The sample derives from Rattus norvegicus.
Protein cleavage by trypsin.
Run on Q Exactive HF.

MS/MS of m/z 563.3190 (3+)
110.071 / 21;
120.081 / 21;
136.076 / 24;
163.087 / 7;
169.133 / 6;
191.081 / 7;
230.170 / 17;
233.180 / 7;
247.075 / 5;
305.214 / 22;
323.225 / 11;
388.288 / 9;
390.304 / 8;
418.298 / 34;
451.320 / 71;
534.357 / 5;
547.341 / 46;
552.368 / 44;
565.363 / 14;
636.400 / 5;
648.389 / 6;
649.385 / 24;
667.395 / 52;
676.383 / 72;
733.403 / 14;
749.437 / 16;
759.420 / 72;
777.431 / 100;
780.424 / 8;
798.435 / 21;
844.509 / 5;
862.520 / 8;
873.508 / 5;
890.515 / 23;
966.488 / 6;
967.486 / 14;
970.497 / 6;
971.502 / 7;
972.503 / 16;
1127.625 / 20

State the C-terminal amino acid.
Lysine, i.e. K.

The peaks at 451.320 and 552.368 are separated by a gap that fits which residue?
The gap is 101.048, which matches threonine (T), residue mass 101.048.

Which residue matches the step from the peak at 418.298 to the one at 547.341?
A gap of 129.043 fits glutamate (E), residue mass 129.043.

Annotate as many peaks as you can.
777.431 → b4
759.420 → b4-H2O
676.383 → b3
451.320 → y1
667.395 → y3
547.341 → b2
552.368 → y2
418.298 → b1
649.385 → y3-H2O
890.515 → b5
305.214 → whole tag
798.435 → y4
749.437 → a4
780.424 → y4-H2O
862.520 → a5
390.304 → a1
648.389 → a3
534.357 → y2-H2O
247.075 → int(MD)

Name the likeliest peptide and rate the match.
[TMTpro]-LEETLMDTK[TMTpro]
Posterior probability: 0.99

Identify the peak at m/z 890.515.
The peak at m/z 890.515 comes from b5, that is, the first 5 residues (LEETL), charge 1+.